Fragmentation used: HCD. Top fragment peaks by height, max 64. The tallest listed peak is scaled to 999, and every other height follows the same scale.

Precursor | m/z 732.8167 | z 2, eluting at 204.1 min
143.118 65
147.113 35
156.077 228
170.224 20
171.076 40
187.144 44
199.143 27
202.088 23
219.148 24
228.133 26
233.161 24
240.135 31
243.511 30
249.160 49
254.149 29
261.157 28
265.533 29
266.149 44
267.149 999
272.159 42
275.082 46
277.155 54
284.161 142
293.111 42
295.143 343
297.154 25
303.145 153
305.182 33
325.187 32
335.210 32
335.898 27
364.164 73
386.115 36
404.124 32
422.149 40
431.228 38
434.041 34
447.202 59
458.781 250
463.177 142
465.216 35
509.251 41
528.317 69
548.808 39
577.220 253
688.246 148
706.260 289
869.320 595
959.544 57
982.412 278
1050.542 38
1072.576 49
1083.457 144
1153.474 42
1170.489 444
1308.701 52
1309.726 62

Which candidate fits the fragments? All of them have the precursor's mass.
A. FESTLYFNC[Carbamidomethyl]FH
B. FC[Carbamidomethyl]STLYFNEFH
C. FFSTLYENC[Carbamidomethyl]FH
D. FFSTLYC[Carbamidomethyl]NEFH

C, FFSTLYENC[Carbamidomethyl]FH. The b and y ions that match come to 4 for A, 2 for B, 10 for C and 8 for D.

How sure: very strong
Peak assignments: 267.149 a2, 869.320 y6, 1170.489 y9, 295.143 b2, 706.260 y5, 982.412 y7, 577.220 y4, 156.077 y1, 303.145 y2, 688.246 y5-H2O, 1083.457 y8, 463.177 y3, 364.164 b3-H2O, 277.155 LY internal, 249.160 LY-CO internal, 275.082 NC[Carbamidomethyl] internal, 293.111 YE internal, 1153.474 y9-NH3, 422.149 NC[Carbamidomethyl]F internal, 386.115 ENC[Carbamidomethyl]-H2O internal, 465.216 b4-H2O, 404.124 ENC[Carbamidomethyl] internal